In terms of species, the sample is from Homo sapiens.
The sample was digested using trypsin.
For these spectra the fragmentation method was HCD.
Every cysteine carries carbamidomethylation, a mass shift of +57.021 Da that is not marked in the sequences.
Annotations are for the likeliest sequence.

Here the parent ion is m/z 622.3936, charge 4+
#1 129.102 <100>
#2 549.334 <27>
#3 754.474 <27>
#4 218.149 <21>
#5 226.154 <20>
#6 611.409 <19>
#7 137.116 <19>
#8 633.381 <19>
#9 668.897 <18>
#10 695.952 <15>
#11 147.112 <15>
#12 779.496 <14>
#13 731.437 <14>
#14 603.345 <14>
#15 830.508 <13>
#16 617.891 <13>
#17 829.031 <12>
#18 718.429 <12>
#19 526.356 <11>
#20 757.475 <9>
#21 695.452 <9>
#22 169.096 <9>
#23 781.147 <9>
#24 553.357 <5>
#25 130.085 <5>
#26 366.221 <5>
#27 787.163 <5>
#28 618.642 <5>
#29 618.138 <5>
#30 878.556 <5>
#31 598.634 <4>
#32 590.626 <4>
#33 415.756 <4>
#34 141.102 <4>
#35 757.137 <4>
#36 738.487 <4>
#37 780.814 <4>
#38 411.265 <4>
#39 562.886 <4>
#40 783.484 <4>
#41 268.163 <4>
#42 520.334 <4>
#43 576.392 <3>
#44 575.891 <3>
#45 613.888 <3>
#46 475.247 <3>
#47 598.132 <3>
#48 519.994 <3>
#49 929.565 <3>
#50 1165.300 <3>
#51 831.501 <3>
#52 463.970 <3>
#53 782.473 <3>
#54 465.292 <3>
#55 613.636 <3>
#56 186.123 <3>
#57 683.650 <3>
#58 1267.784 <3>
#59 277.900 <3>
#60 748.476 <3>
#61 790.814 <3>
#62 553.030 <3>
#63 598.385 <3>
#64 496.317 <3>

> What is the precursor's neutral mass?
Computed: 2485.545 Da. Method: (m/z − 1.00728) × 4.

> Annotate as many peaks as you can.
129.102 is y1-H2O, 130.085 is y1-NH3, 141.102 is int AP-CO, 147.112 is y1, 169.096 is int AP, 186.123 is int KG, 218.149 is y2, 226.154 is b2, 268.163 is int VAP, 366.221 is y6^2, 411.265 is b4, 415.756 is y7^2, 463.970 is b14^3, 465.292 is y8^2, 475.247 is y4, 496.317 is b15^3, 519.994 is b16^3, 526.356 is b10^2, 549.334 is y10^2, 553.030 is b17^3, 575.891 is b11^2, 576.392 is b11^2 iso1, 598.132 is y23^4, 598.385 is y23^4 iso1, 598.634 is y23^4 iso2, 603.345 is y5, 611.409 is b12^2, 617.891 is p-H2O^4, 618.138 is p-NH3^4, 633.381 is y12^2, 668.897 is y13^2, 695.452 is b14^2, 695.952 is b14^2 iso1, 718.429 is y14^2, 731.437 is y6, 738.487 is b7, 754.474 is y22^3, 757.137 is b22^3, 757.475 is b22^3 iso1, 779.496 is b16^2, 780.814 is b23^3, 781.147 is b23^3 iso1, 782.473 is y15^2, 829.031 is b17^2, 830.508 is y7, 878.556 is b18^2, 929.565 is y8

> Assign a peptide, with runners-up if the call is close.
PKGKKAKGKKVAPAPAVVKKQEAK
Probability: 99%